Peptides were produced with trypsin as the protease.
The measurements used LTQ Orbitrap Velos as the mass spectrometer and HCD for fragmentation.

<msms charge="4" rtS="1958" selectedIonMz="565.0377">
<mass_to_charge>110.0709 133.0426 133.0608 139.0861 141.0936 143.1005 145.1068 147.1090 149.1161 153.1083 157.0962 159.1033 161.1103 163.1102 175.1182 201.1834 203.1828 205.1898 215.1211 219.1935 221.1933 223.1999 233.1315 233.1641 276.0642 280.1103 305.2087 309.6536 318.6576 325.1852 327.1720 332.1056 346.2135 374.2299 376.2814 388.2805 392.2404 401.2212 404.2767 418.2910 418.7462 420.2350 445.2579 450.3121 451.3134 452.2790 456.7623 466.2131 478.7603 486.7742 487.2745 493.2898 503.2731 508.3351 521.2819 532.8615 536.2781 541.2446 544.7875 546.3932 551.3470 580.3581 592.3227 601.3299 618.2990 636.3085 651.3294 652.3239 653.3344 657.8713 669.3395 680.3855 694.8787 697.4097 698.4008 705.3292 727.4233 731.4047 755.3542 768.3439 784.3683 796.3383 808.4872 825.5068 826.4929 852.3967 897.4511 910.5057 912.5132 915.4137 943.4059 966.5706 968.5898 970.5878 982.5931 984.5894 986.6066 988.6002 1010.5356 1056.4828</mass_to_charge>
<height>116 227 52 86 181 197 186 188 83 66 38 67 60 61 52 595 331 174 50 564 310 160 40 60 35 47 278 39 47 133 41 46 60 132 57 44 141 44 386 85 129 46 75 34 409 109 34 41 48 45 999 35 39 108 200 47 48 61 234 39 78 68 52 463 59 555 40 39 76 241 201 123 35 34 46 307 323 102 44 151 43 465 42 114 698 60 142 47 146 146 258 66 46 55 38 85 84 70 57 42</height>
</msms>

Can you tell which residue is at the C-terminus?
K, that is, lysine.

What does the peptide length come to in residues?
14 amino acid residues.

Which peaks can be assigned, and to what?
451.3134 -> y1 +K(+304.21) | 508.3351 -> y2 +G | 418.7462 -> y5++ +GRD | 487.2745 -> y6++ +H | 325.1852 -> y6+++ | 544.7875 -> y7++ +D | 601.3299 -> y8++ +L | 401.2212 -> y8+++ | 657.8713 -> y9++ +I | 731.4047 -> y10++ +F | 392.2404 -> b1 +(+304.21)-S | 521.2819 -> b2 +E | 636.3085 -> b3 +D | 796.3383 -> b4 +C(+57.02) | 943.4059 -> b5 +F | 1056.4828 -> b6 +I | 478.7603 -> y6-NH3++ | 536.2781 -> y7-NH3++ | 592.3227 -> y8-H2O++ | 503.2731 -> b2-H2O | 618.2990 -> b3-H2O | 493.2898 -> a2 | 768.3439 -> a4 | 915.4137 -> a5 | 466.2131 -> int(DHGR) | 110.0709 -> imm. H | 133.0426 -> imm. C(cam) | 305.2087 -> tag ion

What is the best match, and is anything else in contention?
(+304.21)-SEDC(+57.02)FILDHGRDGK(+304.21) (prob. 99%)

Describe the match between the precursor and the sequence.
Error -8.9 ppm vs. calculated m/z 565.0427.

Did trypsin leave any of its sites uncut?
n = 1; after R11.

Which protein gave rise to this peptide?
Gelsolin (Gsn, Q68FP1, Rattus norvegicus), residues 326 to 339.

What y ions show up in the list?
y1, y2, y5, y6, y7, y8, y9 and y10.